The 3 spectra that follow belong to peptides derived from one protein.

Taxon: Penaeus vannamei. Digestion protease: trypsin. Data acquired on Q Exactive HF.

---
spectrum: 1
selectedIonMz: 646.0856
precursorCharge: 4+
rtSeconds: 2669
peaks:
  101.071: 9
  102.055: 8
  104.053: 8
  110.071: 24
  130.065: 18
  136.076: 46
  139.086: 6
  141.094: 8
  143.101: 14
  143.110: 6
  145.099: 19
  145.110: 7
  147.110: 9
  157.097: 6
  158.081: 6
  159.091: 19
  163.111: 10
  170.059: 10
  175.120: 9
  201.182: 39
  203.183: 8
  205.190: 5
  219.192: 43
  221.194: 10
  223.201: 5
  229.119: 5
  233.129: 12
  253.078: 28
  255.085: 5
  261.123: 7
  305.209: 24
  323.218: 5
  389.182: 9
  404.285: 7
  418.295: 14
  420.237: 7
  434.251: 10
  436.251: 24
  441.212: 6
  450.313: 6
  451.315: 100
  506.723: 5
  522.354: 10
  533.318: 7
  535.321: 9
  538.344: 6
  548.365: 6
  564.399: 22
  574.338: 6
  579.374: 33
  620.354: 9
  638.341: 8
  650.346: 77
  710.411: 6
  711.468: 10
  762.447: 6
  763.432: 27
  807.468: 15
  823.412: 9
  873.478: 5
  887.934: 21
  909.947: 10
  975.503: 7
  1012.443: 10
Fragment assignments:
451.315,y(1)
522.354,y(2)
579.374,y(3)
710.411,y(4)
807.468,y(5)
909.947,y(13)^2+
436.251,b(1)
535.321,b(2)
650.346,b(3)
763.432,b(4)
823.412,b(11)^2+
887.934,b(12)^2+
229.119,int(DI)
233.129,int(PY-28)
261.123,int(PY)
389.182,int(PYQ)
101.071,imm(Q)
102.055,imm(E)
104.053,imm(M)
110.071,imm(H)
136.076,imm(Y)
Peptide matches:
#1 [iTRAQ8plex]-MVDIPYQIDHEEPMGAK[iTRAQ8plex] | secure

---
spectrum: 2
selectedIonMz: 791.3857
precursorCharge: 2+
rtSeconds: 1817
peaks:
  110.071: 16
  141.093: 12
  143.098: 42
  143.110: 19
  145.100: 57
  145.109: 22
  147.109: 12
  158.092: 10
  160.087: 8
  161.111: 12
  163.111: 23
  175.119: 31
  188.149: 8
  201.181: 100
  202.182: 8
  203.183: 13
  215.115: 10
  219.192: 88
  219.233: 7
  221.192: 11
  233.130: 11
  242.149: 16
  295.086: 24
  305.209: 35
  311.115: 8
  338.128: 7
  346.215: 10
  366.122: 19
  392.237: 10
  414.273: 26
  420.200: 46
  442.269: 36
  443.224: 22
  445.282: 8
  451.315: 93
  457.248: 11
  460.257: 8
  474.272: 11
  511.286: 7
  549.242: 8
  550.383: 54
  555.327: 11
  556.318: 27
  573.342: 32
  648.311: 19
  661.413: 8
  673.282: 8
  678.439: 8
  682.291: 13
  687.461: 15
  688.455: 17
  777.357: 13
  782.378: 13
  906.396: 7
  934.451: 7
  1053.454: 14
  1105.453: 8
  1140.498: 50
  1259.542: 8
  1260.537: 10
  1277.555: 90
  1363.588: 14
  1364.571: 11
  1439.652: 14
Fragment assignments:
175.119,y(1)
420.200,y(4)
549.242,y(5)
648.311,y(6)
777.357,y(7)
906.396,y(8)
1053.454,y(9)
1140.498,y(10)
442.269,b(1)
934.451,b(5)
158.092,y(1)-17
215.115,y(2)-17
511.286,b(2)-18
414.273,a(1)
782.378,precursor-18^2+
110.071,imm(H)
305.209,whole tag
Peptide matches:
#1 [iTRAQ8plex]-HSFEEVEGMGR | secure

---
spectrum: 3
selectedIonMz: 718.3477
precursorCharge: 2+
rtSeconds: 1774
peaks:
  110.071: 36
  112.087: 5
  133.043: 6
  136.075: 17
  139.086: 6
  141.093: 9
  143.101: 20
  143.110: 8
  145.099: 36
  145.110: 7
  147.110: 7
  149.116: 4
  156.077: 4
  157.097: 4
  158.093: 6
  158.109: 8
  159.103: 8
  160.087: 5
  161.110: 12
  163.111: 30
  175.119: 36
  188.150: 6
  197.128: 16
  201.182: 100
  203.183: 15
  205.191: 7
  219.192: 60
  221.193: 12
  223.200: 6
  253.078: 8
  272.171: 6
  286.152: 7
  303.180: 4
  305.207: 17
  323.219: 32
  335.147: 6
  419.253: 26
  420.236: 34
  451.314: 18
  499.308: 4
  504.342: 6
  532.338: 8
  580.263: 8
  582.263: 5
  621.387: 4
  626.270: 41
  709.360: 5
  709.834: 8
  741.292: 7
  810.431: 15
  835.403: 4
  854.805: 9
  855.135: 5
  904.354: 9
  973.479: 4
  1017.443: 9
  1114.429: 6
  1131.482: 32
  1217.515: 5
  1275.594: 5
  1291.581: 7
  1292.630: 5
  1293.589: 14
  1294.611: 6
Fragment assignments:
175.119,y(1)
303.180,y(2)
626.270,y(4)
741.292,y(5)
904.354,y(6)
1017.443,y(7)
419.253,b(1)
532.338,b(2)
810.431,b(4)
973.479,b(5)
158.093,y(1)-17
286.152,y(2)-17
504.342,a(2)
709.834,precursor-17^2+
112.087,imm(R-17)
133.043,imm(C(cam))
136.075,imm(Y)
Peptide matches:
#1 [iTRAQ8plex]-NLYDYC[Carbamidomethyl]QR | secure

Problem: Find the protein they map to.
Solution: Failed axon connections-like (C7M84_007203, A0A423TD11).

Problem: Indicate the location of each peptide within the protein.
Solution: MVDIPYQIDHEEPMGAK (45-61), HSFEEVEGMGR (165-175), NLYDYCQR (229-236).

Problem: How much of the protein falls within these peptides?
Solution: 36 of the 247 residues, or 15%.